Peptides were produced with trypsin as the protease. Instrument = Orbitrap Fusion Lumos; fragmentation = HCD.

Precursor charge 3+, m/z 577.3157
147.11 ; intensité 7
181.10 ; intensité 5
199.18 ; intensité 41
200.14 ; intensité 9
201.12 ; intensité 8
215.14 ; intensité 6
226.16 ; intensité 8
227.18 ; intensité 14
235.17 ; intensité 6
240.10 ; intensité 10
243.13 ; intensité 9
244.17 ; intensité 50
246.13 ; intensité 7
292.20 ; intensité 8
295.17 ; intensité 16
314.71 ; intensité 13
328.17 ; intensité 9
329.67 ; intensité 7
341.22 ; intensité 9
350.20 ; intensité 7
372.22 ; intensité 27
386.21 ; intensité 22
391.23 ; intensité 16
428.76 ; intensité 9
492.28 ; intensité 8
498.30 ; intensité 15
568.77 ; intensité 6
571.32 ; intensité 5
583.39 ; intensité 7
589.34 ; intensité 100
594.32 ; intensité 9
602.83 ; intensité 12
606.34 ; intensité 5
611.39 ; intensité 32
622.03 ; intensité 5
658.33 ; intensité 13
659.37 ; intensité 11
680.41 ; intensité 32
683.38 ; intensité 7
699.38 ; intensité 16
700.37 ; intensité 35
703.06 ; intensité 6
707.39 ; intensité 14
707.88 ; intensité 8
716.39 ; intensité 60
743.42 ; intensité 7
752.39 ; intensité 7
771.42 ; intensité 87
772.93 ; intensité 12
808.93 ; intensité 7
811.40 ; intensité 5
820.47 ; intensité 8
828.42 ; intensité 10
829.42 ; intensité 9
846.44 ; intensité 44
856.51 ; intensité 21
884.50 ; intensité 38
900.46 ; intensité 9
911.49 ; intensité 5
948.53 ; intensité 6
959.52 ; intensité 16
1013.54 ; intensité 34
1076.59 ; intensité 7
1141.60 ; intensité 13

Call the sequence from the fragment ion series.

In neutral form, the 3+ precursor at m/z 577.3157 has a mass of 1728.925 Da.

Beginning at water plus a proton (19.018), read the y ions from the C-terminus:
y1 147.11: +128.09 = K
y2 244.17: +97.06 = P
y3 391.23: +147.06 = F
y4 492.28: +101.05 = T
y5 589.34: +97.06 = P
y7 846.44: +257.10 = maybe A + W, or C(+57.02) + P, or E + Q; order not shown
y8 959.52: +113.08 = L/I
Delta mass, final y ion to intact peptide (MH+): 770.41 = residues left unassigned

b ions in order from the N-terminus, measured from a proton (1.007):
b2 227.18: +226.17 = a gap consistent with L/I + L/I
b4 498.30: +271.12 = maybe D + R; order not shown
b5 611.39: +113.09 = L/I
b6 771.42: +160.03 = C(+57.02)
b7 884.50: +113.08 = L/I
b8 1013.54: +129.04 = E
b9 1141.60: +128.06 = Q

The steps fix <gap 226.17><gap 271.12>LC(+57.02)LEQPTFPK, where a mass stands for residues that they leave open. Leu and Ile weigh the same, so both are written L.

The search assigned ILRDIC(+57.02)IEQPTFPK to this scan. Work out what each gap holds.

226.17 = IL (calculated 226.168)
271.12 = RD (calculated 271.128)
Peptide mass: 1728.923 Da (calculated).

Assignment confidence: 99%
Marked peaks: y(1) +K (147.11); y(2) +P (244.17); y(3) +F (391.23); y(4) +T (492.28); y(5) +P (589.34); y(5)++ (295.17); y(7) +EQ (846.44); y(8) +I (959.52); y(12)++ (752.39); y(13)++ +L (808.93); b(2) +IL (227.18); b(4) +RD (498.30); b(5) +I (611.39); b(6) +C(+57.02) (771.42); b(6)++ (386.21); b(7) +I (884.50); b(8) +E (1013.54); b(9) +Q (1141.60); y(2)-H2O (226.16); y(5)-H2O (571.32); y(6)-H2O (699.38); y(6)-NH3 (700.37); y(6)-H2O++ (350.20); y(7)-H2O (828.42); y(7)-NH3 (829.42); a(2) (199.18); a(5) (583.39); a(6) (743.42); a(7) (856.51); int(IE-CO) (215.14); int(IE) (243.13)